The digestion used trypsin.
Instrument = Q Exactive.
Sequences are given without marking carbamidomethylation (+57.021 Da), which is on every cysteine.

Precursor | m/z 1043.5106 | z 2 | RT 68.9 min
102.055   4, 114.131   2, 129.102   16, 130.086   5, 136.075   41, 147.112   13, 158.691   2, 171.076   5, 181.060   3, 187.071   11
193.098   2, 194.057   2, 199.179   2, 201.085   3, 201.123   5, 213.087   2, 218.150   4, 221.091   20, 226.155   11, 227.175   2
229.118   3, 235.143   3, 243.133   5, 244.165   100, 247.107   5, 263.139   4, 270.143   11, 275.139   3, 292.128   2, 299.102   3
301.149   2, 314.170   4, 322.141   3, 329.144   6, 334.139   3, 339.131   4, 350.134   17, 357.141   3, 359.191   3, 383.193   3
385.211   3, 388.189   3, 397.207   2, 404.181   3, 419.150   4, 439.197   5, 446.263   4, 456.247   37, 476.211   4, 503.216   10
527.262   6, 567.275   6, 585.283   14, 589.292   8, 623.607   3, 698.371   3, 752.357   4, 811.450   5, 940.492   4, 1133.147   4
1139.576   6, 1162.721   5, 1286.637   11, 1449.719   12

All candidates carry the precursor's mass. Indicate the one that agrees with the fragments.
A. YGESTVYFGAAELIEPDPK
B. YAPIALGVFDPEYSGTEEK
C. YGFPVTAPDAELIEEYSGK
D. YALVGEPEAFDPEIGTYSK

Candidate A: YGESTVYFGAAELIEPDPK. Matched b and y ions: 12 for A, 1 for B, 2 for C and 2 for D.

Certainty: strong, 90%
Fragment ions: 102.055 (immonium E), 129.102 (y1-H2O+), 130.086 (y1-NH3+), 136.075 (immonium Y), 147.112 (y1+), 187.071 (int. GE), 193.098 (a2+), 199.179 (int. LI-CO), 201.085 (int. AE), 201.123 (int. TV), 213.087 (int. PD), 221.091 (b2+), 226.155 (y2-H2O+), 227.175 (int. LI), 235.143 (int. VY-CO), 243.133 (int. EL), 244.165 (y2+), 263.139 (int. VY), 314.170 (int. AEL), 322.141 (a3+), 329.144 (int. GAAE), 350.134 (b3+), 359.191 (y3+), 419.150 (b4-H2O+), 439.197 (int. YFGA), 456.247 (y4+), 567.275 (y5-H2O+), 585.283 (y5+), 698.371 (y6+), 811.450 (y7+), 940.492 (y8+), 1139.576 (y11+), 1449.719 (y13+)